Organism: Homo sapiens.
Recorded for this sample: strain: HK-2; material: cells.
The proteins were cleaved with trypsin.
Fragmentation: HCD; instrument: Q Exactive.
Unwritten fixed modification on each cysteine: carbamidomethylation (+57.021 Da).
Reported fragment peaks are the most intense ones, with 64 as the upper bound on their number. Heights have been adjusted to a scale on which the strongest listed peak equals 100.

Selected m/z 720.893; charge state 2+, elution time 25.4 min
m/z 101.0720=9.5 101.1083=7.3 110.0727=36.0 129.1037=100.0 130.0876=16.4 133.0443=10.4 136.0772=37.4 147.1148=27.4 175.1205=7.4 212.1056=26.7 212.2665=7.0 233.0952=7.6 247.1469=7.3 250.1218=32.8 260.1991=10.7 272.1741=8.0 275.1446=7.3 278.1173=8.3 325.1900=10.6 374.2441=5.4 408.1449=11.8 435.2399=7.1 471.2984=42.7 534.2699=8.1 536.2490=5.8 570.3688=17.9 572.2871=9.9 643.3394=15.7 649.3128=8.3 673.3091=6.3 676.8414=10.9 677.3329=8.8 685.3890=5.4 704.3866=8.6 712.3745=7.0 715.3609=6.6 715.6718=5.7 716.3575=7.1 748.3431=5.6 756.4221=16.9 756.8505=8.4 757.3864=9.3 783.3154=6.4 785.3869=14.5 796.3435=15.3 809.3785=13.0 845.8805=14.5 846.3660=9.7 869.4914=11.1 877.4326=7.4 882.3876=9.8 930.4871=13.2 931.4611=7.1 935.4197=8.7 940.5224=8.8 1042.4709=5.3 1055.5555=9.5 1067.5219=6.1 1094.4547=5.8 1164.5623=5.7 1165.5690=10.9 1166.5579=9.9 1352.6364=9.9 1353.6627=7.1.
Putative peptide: IGSQDALIAHYPR
Confidence: 95%
Calculated monoisotopic mass: 1439.7521 Da; Matched intensity: 22%; Bonds covered: 9 of 12; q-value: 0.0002; Protein's organism: Homo sapiens; Observed mass: 1439.771 Da; Order not fixed by the main ion series: I1-Q4
Peak labels: 175.1205: y1 | 272.1741: y2 | 435.2399: y3 | 572.2871: y4 | 643.3394: y5 | 756.4221: y6 | 869.4914: y7 | 940.5224: y8 | 1055.5555: y9 | 712.3745: precursor-NH3 2+ | 101.0720: imm Q | 110.0727: imm H | 136.0772: imm Y